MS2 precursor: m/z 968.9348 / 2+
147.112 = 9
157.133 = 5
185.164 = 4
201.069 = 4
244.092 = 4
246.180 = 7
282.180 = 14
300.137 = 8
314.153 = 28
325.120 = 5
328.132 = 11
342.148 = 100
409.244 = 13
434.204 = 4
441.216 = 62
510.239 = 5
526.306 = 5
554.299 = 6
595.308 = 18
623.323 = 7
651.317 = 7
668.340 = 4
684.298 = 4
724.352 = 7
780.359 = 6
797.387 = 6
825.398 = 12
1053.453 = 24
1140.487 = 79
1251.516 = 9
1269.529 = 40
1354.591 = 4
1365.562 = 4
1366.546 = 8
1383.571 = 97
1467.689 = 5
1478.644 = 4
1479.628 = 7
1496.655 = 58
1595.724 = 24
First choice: LC(nem)VLNESC(nem)TEGEYVK, secure, 99%
Elemental formula: C83H129N19O30S2
Error: -2.3 ppm
Intensity explained: 92%
Backbone bonds with an ion: 12 of 14
Precursor neutral mass: 1935.855 Da
Fragment ions:
m/z 147.11: y(1)
m/z 244.09: int NE
m/z 246.18: y(2)
m/z 300.14: int C(nem)V-CO
m/z 314.15: a(2)
m/z 328.13: int C(nem)V
m/z 342.15: b(2)
m/z 409.24: y(3)
m/z 441.22: b(3)
m/z 526.31: a(4)
m/z 554.30: b(4)
m/z 595.31: y(5)
m/z 651.32: b(5)-NH3
m/z 668.34: b(5)
m/z 724.35: y(6)
m/z 780.36: b(6)-NH3
m/z 797.39: b(6)
m/z 825.40: y(7)
m/z 1053.45: y(8)
m/z 1140.49: y(9)
m/z 1251.52: y(10)-H2O
m/z 1269.53: y(10)
m/z 1365.56: y(11)-H2O
m/z 1366.55: y(11)-NH3
m/z 1383.57: y(11)
m/z 1478.64: y(12)-H2O
m/z 1479.63: y(12)-NH3
m/z 1496.66: y(12)
m/z 1595.72: y(13)

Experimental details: Species listed for the study: Yarrowia lipolytica and Rhodotorula toruloides. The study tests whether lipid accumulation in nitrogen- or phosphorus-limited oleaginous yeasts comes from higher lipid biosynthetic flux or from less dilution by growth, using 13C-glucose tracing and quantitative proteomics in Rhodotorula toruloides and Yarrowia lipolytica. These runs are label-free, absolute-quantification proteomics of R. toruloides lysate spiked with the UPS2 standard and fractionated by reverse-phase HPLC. Conditions of this sample: strain: IFO0880; material: cells; method: label-free data-dependent acquisition, Orbitrap Fusion Lumos. Digestion of the proteins employed trypsin. The technique used to fragment the peptides was HCD.